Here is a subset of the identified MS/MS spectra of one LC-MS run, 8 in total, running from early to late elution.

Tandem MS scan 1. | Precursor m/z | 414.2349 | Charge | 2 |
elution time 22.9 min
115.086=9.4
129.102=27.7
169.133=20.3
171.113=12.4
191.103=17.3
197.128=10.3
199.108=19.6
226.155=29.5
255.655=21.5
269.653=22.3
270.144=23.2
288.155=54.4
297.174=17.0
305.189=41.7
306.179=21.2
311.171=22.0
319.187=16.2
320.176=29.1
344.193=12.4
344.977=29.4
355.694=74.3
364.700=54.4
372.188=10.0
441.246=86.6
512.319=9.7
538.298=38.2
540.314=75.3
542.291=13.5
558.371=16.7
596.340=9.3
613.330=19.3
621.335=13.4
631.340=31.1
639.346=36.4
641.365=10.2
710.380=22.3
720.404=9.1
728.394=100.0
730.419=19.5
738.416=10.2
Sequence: VPKSGAPTA (confidence 99%)
Assigned peaks:
115.086=9.4 ?
129.102=27.7 ?
169.133=20.3 a2
171.113=12.4 internal-PT-CO
191.103=17.3 y2
197.128=10.3 b2
199.108=19.6 internal-PT
226.155=29.5 internal-PK
255.655=21.5 ?
269.653=22.3 ?
270.144=23.2 y3-H2O
288.155=54.4 y3
297.174=17.0 ?
305.189=41.7 ?
306.179=21.2 ?
311.171=22.0 ?
319.187=16.2 b7^2
320.176=29.1 ?
344.193=12.4 internal-KSGA
344.977=29.4 ?
355.694=74.3 y8-H2O^2
364.700=54.4 y8^2
372.188=10.0 ?
441.246=86.6 internal-PKSGA
512.319=9.7 a6
538.298=38.2 internal-PKSGAP
540.314=75.3 b6
542.291=13.5 ?
558.371=16.7 ?
596.340=9.3 ?
613.330=19.3 y7-H2O
621.335=13.4 ?
631.340=31.1 y7
639.346=36.4 ?
641.365=10.2 ?
710.380=22.3 y8-H2O
720.404=9.1 b8-H2O
728.394=100.0 y8
730.419=19.5 ?
738.416=10.2 b8

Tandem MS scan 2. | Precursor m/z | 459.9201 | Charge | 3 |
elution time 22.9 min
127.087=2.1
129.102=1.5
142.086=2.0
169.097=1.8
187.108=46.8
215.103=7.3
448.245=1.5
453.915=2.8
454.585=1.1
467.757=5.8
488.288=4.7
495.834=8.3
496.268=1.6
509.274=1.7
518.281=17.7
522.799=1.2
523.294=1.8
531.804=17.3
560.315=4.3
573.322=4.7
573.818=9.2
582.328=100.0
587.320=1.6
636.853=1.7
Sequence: DVTSSSRQIRTK (confidence 90%)
Assigned peaks:
127.087=2.1 ?
129.102=1.5 y1-H2O
142.086=2.0 ?
169.097=1.8 ?
187.108=46.8 a2
215.103=7.3 b2
448.245=1.5 ?
453.915=2.8 precursor-H2O^3
454.585=1.1 ?
467.757=5.8 ?
488.288=4.7 y8^2
495.834=8.3 ?
496.268=1.6 ?
509.274=1.7 ?
518.281=17.7 ?
522.799=1.2 y9-H2O^2
523.294=1.8 y9-NH3^2
531.804=17.3 y9^2
560.315=4.3 ?
573.322=4.7 y10-H2O^2
573.818=9.2 y10-NH3^2
582.328=100.0 y10^2
587.320=1.6 ?
636.853=1.7 ?

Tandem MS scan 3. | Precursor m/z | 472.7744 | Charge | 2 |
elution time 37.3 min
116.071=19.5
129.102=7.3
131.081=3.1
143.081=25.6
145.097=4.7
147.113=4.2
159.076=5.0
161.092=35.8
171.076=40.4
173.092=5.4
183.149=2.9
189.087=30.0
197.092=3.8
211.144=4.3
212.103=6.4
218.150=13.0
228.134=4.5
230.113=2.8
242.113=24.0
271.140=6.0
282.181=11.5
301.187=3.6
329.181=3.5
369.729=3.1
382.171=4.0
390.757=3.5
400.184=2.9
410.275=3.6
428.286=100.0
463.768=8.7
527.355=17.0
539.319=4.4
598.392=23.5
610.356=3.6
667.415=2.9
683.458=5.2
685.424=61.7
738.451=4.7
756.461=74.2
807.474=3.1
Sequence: STASAVPLAK (confidence 99%)
Assigned peaks:
116.071=19.5 ?
129.102=7.3 y1-H2O
131.081=3.1 internal-AS-CO
143.081=25.6 ?
145.097=4.7 internal-TA-CO
147.113=4.2 y1
159.076=5.0 internal-AS
161.092=35.8 a2
171.076=40.4 b2-H2O
173.092=5.4 internal-TA
183.149=2.9 internal-PL-CO
189.087=30.0 b2
197.092=3.8 ?
211.144=4.3 internal-PL
212.103=6.4 internal-ASA-H2O
218.150=13.0 y2
228.134=4.5 ?
230.113=2.8 internal-ASA
242.113=24.0 b3-H2O
271.140=6.0 ?
282.181=11.5 internal-PLA
301.187=3.6 ?
329.181=3.5 internal-ASAV
369.729=3.1 y8-H2O^2
382.171=4.0 ?
390.757=3.5 ?
400.184=2.9 b5-H2O
410.275=3.6 y4-H2O
428.286=100.0 y4
463.768=8.7 precursor-H2O^2
527.355=17.0 y5
539.319=4.4 ?
598.392=23.5 y6
610.356=3.6 ?
667.415=2.9 y7-H2O
683.458=5.2 ?
685.424=61.7 y7
738.451=4.7 y8-H2O
756.461=74.2 y8
807.474=3.1 ?

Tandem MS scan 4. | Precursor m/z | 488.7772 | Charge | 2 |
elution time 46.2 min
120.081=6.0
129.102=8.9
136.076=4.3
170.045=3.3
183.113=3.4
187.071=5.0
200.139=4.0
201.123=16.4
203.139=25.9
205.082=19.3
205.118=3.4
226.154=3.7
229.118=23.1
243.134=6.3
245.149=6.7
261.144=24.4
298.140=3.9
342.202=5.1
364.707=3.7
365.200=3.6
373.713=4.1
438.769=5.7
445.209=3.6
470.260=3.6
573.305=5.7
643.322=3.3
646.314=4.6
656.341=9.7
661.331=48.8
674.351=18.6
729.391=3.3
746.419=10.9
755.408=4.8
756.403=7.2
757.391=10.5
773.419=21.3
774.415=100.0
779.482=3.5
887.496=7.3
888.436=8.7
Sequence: KPYTNGIIA (confidence 99%)
Assigned peaks:
120.081=6.0 ?
129.102=8.9 ?
136.076=4.3 imm(Y)
170.045=3.3 ?
183.113=3.4 ?
187.071=5.0 ?
200.139=4.0 ?
201.123=16.4 ?
203.139=25.9 y2
205.082=19.3 ?
205.118=3.4 ?
226.154=3.7 b2
229.118=23.1 ?
243.134=6.3 ?
245.149=6.7 ?
261.144=24.4 ?
298.140=3.9 ?
342.202=5.1 ?
364.707=3.7 ?
365.200=3.6 ?
373.713=4.1 ?
438.769=5.7 ?
445.209=3.6 ?
470.260=3.6 y5-NH3
573.305=5.7 ?
643.322=3.3 b6-H2O
646.314=4.6 ?
656.341=9.7 ?
661.331=48.8 b6
674.351=18.6 ?
729.391=3.3 ?
746.419=10.9 a7
755.408=4.8 ?
756.403=7.2 b7-H2O
757.391=10.5 b7-NH3
773.419=21.3 ?
774.415=100.0 b7
779.482=3.5 ?
887.496=7.3 b8
888.436=8.7 ?

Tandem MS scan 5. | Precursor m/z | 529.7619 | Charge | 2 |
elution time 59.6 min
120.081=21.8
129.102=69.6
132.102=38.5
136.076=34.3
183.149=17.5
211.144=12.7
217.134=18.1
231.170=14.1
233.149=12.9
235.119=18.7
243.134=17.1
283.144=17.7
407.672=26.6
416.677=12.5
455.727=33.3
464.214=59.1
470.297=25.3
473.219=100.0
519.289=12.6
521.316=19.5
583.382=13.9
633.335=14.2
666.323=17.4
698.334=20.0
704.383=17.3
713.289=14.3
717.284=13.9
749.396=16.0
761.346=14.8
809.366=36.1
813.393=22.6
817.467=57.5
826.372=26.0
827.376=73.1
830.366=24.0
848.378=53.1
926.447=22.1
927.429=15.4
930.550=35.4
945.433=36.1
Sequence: LPSDFEHTI (confidence 98%)
Assigned peaks:
120.081=21.8 imm(F)
129.102=69.6 ?
132.102=38.5 y1
136.076=34.3 ?
183.149=17.5 a2
211.144=12.7 b2
217.134=18.1 ?
231.170=14.1 ?
233.149=12.9 y2
235.119=18.7 ?
243.134=17.1 ?
283.144=17.7 ?
407.672=26.6 ?
416.677=12.5 ?
455.727=33.3 ?
464.214=59.1 b8^2
470.297=25.3 ?
473.219=100.0 y8^2
519.289=12.6 ?
521.316=19.5 ?
583.382=13.9 ?
633.335=14.2 ?
666.323=17.4 ?
698.334=20.0 ?
704.383=17.3 ?
713.289=14.3 internal-PSDFEH
717.284=13.9 ?
749.396=16.0 ?
761.346=14.8 y6
809.366=36.1 ?
813.393=22.6 ?
817.467=57.5 ?
826.372=26.0 b7
827.376=73.1 ?
830.366=24.0 y7-H2O
848.378=53.1 y7
926.447=22.1 ?
927.429=15.4 b8
930.550=35.4 ?
945.433=36.1 y8

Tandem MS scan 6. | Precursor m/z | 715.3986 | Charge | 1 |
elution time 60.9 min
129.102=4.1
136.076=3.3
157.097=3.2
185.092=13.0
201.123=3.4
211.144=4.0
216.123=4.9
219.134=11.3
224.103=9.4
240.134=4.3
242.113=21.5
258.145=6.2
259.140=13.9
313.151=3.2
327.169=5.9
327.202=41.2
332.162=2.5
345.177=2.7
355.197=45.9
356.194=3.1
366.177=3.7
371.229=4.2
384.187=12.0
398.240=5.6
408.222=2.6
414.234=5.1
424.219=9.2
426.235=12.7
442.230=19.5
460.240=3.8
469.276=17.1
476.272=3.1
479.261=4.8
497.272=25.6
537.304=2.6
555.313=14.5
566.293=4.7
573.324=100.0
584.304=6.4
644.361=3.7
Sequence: AAPSGLSL (confidence 99%)
Assigned peaks:
129.102=4.1 ?
136.076=3.3 ?
157.097=3.2 internal-PS-CO
185.092=13.0 internal-PS
201.123=3.4 y2-H2O
211.144=4.0 ?
216.123=4.9 ?
219.134=11.3 y2
224.103=9.4 internal-PSG-H2O
240.134=4.3 b3
242.113=21.5 internal-PSG
258.145=6.2 internal-SGL
259.140=13.9 ?
313.151=3.2 internal-APSG
327.169=5.9 b4
327.202=41.2 ?
332.162=2.5 ?
345.177=2.7 internal-SGLS
355.197=45.9 internal-PSGL
356.194=3.1 a5
366.177=3.7 b5-H2O
371.229=4.2 y4-H2O
384.187=12.0 b5
398.240=5.6 ?
408.222=2.6 ?
414.234=5.1 ?
424.219=9.2 ?
426.235=12.7 ?
442.230=19.5 internal-PSGLS
460.240=3.8 ?
469.276=17.1 a6
476.272=3.1 y5
479.261=4.8 b6-H2O
497.272=25.6 b6
537.304=2.6 ?
555.313=14.5 y6-H2O
566.293=4.7 b7-H2O
573.324=100.0 y6
584.304=6.4 b7
644.361=3.7 y7

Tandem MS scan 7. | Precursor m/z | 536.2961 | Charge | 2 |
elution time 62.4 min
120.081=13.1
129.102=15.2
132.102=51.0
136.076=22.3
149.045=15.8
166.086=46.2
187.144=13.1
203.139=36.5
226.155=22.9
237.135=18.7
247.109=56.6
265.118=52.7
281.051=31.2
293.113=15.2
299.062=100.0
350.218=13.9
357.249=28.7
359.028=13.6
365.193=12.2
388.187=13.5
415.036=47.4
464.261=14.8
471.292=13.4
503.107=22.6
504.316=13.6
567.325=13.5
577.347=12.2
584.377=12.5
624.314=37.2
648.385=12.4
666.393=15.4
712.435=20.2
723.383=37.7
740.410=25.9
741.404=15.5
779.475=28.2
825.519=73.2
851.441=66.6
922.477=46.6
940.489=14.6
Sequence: EYIVHVQAI (confidence 99%)
Assigned peaks:
120.081=13.1 ?
129.102=15.2 ?
132.102=51.0 y1
136.076=22.3 imm(Y)
149.045=15.8 ?
166.086=46.2 ?
187.144=13.1 ?
203.139=36.5 y2
226.155=22.9 ?
237.135=18.7 internal-VH
247.109=56.6 ?
265.118=52.7 a2
281.051=31.2 ?
293.113=15.2 b2
299.062=100.0 ?
350.218=13.9 internal-IVH
357.249=28.7 ?
359.028=13.6 ?
365.193=12.2 internal-HVQ
388.187=13.5 b3-H2O
415.036=47.4 ?
464.261=14.8 internal-VHVQ
471.292=13.4 ?
503.107=22.6 ?
504.316=13.6 ?
567.325=13.5 y5
577.347=12.2 ?
584.377=12.5 ?
624.314=37.2 b5-H2O
648.385=12.4 ?
666.393=15.4 y6
712.435=20.2 ?
723.383=37.7 b6-H2O
740.410=25.9 ?
741.404=15.5 ?
779.475=28.2 y7
825.519=73.2 ?
851.441=66.6 b7-H2O
922.477=46.6 b8-H2O
940.489=14.6 b8

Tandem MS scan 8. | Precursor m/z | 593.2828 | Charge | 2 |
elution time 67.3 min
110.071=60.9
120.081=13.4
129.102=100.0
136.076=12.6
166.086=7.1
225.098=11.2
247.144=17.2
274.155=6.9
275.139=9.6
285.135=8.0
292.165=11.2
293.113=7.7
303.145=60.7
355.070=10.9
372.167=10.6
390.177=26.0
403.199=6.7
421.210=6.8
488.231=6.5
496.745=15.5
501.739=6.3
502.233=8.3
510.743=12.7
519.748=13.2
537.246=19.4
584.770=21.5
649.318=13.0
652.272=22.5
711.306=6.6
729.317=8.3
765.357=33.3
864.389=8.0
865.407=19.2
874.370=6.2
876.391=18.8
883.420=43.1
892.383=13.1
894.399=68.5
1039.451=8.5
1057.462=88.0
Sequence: KYELDFSHF (confidence 99%)
Assigned peaks:
110.071=60.9 imm(H)
120.081=13.4 imm(F)
129.102=100.0 ?
136.076=12.6 imm(Y)
166.086=7.1 y1
225.098=11.2 internal-SH
247.144=17.2 ?
274.155=6.9 b2-H2O
275.139=9.6 b2-NH3
285.135=8.0 y2-H2O
292.165=11.2 b2
293.113=7.7 internal-YE
303.145=60.7 y2
355.070=10.9 ?
372.167=10.6 y3-H2O
390.177=26.0 y3
403.199=6.7 b3-H2O
421.210=6.8 b3
488.231=6.5 ?
496.745=15.5 ?
501.739=6.3 b8-H2O^2
502.233=8.3 b8-NH3^2
510.743=12.7 b8^2
519.748=13.2 ?
537.246=19.4 y4
584.770=21.5 precursor-NH3^2
649.318=13.0 b5
652.272=22.5 y5
711.306=6.6 ?
729.317=8.3 ?
765.357=33.3 y6
864.389=8.0 ?
865.407=19.2 b7-H2O
874.370=6.2 ?
876.391=18.8 y7-H2O
883.420=43.1 b7
892.383=13.1 ?
894.399=68.5 y7
1039.451=8.5 y8-H2O
1057.462=88.0 y8

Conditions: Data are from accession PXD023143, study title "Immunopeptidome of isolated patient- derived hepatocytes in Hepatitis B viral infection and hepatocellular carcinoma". The sample under study is from Homo sapiens. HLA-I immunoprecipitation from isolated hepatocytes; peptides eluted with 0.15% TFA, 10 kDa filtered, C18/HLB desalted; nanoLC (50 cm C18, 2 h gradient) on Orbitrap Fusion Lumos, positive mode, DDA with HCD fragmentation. Conditions of this sample: extract: HLA-I bound peptides (immunoprecipitation). These peptides were analyzed without prior protease digestion. Acquired on Orbitrap Fusion Lumos with HCD.